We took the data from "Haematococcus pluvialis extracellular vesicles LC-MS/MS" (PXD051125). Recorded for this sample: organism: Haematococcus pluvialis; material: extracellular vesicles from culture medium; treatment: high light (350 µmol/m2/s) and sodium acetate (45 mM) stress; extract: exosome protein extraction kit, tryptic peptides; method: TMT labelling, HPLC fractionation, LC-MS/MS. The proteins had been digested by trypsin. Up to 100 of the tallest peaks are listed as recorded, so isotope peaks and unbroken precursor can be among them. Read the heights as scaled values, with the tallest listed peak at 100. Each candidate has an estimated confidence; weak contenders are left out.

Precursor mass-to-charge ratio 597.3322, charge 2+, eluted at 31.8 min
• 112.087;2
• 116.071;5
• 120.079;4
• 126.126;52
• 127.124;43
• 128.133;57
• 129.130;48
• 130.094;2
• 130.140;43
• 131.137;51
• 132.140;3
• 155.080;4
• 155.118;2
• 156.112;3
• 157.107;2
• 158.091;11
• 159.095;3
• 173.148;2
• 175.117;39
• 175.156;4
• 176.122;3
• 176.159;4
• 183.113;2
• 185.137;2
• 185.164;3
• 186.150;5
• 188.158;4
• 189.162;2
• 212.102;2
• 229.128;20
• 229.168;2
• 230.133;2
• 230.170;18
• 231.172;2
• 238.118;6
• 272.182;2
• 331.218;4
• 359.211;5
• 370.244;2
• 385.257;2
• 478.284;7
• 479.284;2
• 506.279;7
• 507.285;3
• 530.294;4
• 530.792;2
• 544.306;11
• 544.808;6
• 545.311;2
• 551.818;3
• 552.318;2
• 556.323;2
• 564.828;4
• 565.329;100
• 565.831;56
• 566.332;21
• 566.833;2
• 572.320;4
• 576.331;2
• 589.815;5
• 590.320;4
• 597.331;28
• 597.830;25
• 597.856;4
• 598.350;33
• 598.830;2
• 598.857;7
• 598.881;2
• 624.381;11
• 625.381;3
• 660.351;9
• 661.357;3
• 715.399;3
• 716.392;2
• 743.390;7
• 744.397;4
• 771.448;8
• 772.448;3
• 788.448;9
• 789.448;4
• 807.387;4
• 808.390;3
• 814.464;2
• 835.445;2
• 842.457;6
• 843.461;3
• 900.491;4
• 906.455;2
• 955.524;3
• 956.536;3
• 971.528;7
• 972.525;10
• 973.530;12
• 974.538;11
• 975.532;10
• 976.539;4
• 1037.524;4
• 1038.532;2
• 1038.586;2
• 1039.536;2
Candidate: (tmt)-EFPGM(ox)VLR
Est. probability: 99%
Precursor error: +1.8 ppm
Explained intensity: 72%
Backbone bonds with an ion: 6 of 7
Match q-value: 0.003
Identified fragments: 175.117 [y1+], 835.445 [y7+], 359.211 [b1+], 506.279 [b2+], 660.351 [b4+], 807.387 [b5+], 906.455 [b6+], 157.107 [y1-H2O+], 158.091 [y1-NH3+], 370.244 [y3-NH3+], 624.381 [y6-CH4SO+], 771.448 [y7-CH4SO+], 743.390 [b5-CH4SO+], 842.457 [b6-CH4SO+], 331.218 [a1+], 478.284 [a2+], 565.329 [p-CH4SO++], 597.331 [p++], 112.087 [imm(R-NH3)], 120.079 [imm(F)], 230.170 [intact tag], 126.126 [tag reporter], 127.124 [tag reporter], 128.133 [tag reporter], 129.130 [tag reporter], 130.140 [tag reporter], 131.137 [tag reporter], 132.140 [tag reporter isotope], 159.095 [y1-NH3+ isotope], 176.122 [y1+ isotope], 231.172 [intact tag isotope], 479.284 [a2+ isotope], 507.285 [b2+ isotope], 565.831 [p-CH4SO++ isotope], 566.332 [p-CH4SO++ 2nd isotope], 566.833 [p-CH4SO++ 3rd isotope], 597.830 [p++ isotope], 625.381 [y6-CH4SO+ isotope], 661.357 [b4+ isotope], 744.397 [b5-CH4SO+ isotope], 772.448 [y7-CH4SO+ isotope], 808.390 [b5+ isotope], 843.461 [b6-CH4SO+ isotope]